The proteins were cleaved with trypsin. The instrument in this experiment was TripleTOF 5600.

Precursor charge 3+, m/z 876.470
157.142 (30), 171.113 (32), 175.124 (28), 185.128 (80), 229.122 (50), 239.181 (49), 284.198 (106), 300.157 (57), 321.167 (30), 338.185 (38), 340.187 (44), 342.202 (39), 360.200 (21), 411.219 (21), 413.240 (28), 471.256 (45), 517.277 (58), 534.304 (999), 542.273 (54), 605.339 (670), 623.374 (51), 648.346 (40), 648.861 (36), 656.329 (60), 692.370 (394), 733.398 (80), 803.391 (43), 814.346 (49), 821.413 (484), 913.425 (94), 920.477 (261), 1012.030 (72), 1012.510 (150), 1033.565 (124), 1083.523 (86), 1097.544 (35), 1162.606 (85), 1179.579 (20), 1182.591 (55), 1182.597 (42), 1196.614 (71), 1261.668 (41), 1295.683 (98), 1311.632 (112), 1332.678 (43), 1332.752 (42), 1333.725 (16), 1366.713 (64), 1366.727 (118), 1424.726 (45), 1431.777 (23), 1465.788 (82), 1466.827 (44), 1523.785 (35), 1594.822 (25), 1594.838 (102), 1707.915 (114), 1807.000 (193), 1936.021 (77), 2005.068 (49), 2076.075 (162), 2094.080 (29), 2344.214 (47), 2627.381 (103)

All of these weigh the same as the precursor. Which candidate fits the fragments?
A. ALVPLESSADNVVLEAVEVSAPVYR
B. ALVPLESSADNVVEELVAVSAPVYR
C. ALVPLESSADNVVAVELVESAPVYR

Answer: C

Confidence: firm, 99%
Labelled peaks:
- 171.11: int(VA)
- 185.13: b2
- 284.20: b3
- 300.16: int(AVE)
- 338.19: y2
- 340.19: int(PLE)
- 342.20: int(VEL)
- 413.24: int(AVEL)
- 517.28: y4-NH3
- 534.30: y4
- 605.34: y5
- 623.37: b6
- 692.37: y6
- 803.39: y7-H2O
- 821.41: y7
- 920.48: y8
- 1033.57: y9
- 1097.54: b11
- 1162.61: y10
- 1179.58: b12-NH3
- 1196.61: b12
- 1261.67: y11
- 1295.68: b13
- 1366.73: b14
- 1431.78: y13
- 1465.79: b15
- 1594.84: b16
- 1707.92: b17
- 1807.00: b18
- 1936.02: b19
- 2005.07: b20-H2O
- 2076.08: b21-H2O
- 2094.08: b21
- 2344.21: y22
- 2627.38: p